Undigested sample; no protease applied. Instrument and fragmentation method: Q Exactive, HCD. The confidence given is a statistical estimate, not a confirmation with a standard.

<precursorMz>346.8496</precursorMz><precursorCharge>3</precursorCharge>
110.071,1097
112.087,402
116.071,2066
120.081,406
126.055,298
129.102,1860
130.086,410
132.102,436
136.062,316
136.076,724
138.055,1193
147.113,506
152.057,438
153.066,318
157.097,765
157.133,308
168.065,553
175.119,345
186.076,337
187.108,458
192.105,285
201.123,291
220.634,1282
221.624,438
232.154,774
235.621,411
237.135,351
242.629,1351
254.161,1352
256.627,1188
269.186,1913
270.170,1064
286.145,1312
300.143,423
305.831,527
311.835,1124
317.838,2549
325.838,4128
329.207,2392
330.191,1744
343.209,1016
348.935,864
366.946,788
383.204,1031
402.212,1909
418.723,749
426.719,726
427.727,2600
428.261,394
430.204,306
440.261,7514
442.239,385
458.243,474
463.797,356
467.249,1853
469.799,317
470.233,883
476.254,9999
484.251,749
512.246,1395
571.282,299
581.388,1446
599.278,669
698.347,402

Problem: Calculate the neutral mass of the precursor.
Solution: (m/z − 1.00728) × 3 = 1037.527 Da.

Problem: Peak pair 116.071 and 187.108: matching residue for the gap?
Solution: gap=71.037; residue=alanine (A); residue mass=71.037

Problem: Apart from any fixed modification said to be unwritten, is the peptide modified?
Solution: No.

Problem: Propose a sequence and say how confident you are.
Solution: SPREEPRAP, 0.99

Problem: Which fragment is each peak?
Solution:
m/z 112.087: imm(R-NH3)
m/z 116.071: y1+
m/z 157.097: a2+
m/z 187.108: y2+
m/z 220.634: y4++
m/z 235.621: b4++
m/z 254.161: internal-PR
m/z 300.143: b5++
m/z 317.838: y8+++
m/z 343.209: y3+
m/z 383.204: internal-PRE
m/z 418.723: y7-H2O++
m/z 426.719: b7++
m/z 427.727: y7++
m/z 440.261: y4+
m/z 442.239: a4+
m/z 467.249: y8-H2O++
m/z 470.233: b4+
m/z 476.254: y8++
m/z 512.246: internal-PREE
m/z 571.282: a5+
m/z 599.278: b5+
m/z 698.347: y6+